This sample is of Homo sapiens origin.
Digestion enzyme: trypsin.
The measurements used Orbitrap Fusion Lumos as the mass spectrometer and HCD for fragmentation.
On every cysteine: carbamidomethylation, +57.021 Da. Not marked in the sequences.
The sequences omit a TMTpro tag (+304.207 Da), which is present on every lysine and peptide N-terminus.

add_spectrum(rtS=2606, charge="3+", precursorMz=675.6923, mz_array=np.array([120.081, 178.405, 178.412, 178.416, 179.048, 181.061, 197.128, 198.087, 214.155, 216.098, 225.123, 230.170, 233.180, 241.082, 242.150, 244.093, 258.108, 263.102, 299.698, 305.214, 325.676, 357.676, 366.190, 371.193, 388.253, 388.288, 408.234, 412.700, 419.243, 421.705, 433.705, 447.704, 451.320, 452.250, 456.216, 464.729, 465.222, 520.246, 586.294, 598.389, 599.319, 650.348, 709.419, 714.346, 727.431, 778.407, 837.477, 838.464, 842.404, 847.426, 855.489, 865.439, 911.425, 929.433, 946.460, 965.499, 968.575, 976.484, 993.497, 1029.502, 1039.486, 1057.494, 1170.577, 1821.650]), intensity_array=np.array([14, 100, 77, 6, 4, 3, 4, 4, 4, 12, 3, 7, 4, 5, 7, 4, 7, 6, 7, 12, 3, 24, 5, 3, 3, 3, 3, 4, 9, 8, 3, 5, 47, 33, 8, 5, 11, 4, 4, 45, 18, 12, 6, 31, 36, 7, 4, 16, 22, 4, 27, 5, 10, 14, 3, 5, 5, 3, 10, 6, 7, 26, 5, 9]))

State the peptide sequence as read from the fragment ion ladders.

The precursor, m/z 675.6923 with charge state 3+, has neutral mass 2024.055 Da.

y series, reading in from the C-terminus, initial value water plus a proton (19.018):
y1 451.320: +432.302 = K(+304.21)
y2 598.389: +147.069 = F
y3 727.431: +129.042 = E
y4 855.489: +128.058 = Q
y5 968.575: +113.086 = L/I
How far from the last y ion to MH+? 1056.49 = a gap, not read here

b series, read from the N-terminus, starting from a proton (1.007):
b1 452.250: +451.243 = M(+15.99) with the terminal +304.21
b2 599.319: +147.069 = F
b3 714.346: +115.027 = D
b4 842.404: +128.058 = Q
b5 929.433: +87.029 = S
b6 1057.494: +128.061 = Q
b7 1170.577: +113.083 = L/I

The peptide that matches is M[Oxidation]FDQSQIQEFK, with a calculated mass of 2024.053 Da. Note that the steps do not separate L from I.

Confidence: 0.99
Labelled peaks:
imm F: 120.081
internal QS-18: 198.087
internal QI-28: 214.155
internal QS: 216.098
internal QI: 242.150
internal DQ: 244.093
internal QE: 258.108
internal FD: 263.102
y2^2: 299.698
whole tag: 305.214
internal IQE: 371.193
y4-18^2: 419.243
y1: 451.320
b1: 452.250
y2: 598.389
b2: 599.319
b3-64: 650.348
y3-18: 709.419
b3: 714.346
y3: 727.431
y10-18^2: 778.407
y4-18: 837.477
y4-17: 838.464
b4: 842.404
y4: 855.489
b5-64: 865.439
b5-18: 911.425
b5: 929.433
y5: 968.575
b6-64: 993.497
a6: 1029.502
b6-18: 1039.486
b6: 1057.494
b7: 1170.577